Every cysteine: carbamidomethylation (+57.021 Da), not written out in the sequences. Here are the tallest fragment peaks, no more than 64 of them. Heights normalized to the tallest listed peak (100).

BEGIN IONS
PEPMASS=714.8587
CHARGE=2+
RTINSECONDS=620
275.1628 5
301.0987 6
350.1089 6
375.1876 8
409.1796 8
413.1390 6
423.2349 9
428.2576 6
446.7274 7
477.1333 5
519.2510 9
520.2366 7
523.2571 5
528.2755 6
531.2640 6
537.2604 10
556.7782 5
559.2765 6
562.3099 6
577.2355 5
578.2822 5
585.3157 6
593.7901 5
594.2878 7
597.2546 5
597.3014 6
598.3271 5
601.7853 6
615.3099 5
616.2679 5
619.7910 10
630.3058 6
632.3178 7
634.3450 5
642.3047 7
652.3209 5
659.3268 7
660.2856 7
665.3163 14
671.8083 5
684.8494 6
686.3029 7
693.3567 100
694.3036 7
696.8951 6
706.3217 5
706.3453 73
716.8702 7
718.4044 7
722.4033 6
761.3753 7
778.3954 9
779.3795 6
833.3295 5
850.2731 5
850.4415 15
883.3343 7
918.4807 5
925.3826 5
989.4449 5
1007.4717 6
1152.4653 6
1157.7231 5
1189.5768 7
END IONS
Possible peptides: {"K[Carbamyl]AAHEALQDFQK": "long shot"}
Neutral mass: 1427.703 Da
Annotated peaks: 275.1628 (y2), 537.2604 (y4), 665.3163 (y5), 778.3954 (y6), 593.7901 (y10^2+), 446.7274 (b8^2+), 1007.4717 (b9), 519.2510 (y4-18), 520.2366 (y4-17), 761.3753 (y6-17), 706.3453 (p-17^2+), 409.1796 (AAHE internal), 594.2878 (y10^2+ isotope)

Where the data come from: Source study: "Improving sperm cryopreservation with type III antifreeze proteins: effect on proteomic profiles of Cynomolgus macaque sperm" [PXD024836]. Experimental condition: organism: Macaca fascicularis; material: sperm. Peptides were generated by digestion with trypsin. Note that the instrument was timsTOF Pro.